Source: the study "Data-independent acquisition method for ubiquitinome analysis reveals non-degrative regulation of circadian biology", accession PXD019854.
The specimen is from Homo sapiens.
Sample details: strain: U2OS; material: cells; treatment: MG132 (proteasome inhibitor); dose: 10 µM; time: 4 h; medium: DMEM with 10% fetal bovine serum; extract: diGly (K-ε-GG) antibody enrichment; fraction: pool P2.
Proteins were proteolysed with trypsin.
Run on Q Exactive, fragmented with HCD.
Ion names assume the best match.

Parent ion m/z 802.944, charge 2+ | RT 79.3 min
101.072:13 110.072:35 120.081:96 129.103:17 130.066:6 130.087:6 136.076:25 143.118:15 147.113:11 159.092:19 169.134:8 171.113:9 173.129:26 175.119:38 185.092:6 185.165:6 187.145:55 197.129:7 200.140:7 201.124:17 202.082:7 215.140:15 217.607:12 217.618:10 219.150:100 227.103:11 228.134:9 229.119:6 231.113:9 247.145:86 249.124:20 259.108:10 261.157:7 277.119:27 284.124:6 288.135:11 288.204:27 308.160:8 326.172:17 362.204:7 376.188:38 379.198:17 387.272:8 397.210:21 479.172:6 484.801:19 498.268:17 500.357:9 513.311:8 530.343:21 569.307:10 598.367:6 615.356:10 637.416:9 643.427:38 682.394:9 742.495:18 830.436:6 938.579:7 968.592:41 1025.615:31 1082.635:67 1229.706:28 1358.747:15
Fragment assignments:
mz,ion
175.12,y1 +R
288.20,y2 +L
530.34,y3 +K(+114.04)
643.43,y4 +L
742.50,y5 +V
968.59,y7 +PE
484.80,y7 2+
1025.62,y8 +G
513.31,y8 2+
1082.64,y9 +G
1229.71,y10 +F
615.36,y10 2+
1358.75,y11 +E
247.15,b2 +VF
376.19,b3 +E
219.15,a2
201.12,int. EV-CO
227.10,int. PE
229.12,int. EV
249.12,int. FE-CO
259.11,int. FE-H2O
277.12,int. FE
284.12,int. GPE
308.16,int. PEV-H2O
326.17,int. PEV
120.08,imm(F)
Possible identities:
- VFEFGGPEVLK(+114.04)LR (confident)
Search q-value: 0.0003 | From protein: Quinone oxidoreductase (CRYZ, Q08257) | Protein positions: 13-25 | Neutral mass: 1603.873 Da | Residues the ladder does not order: V1-F2, P7-E8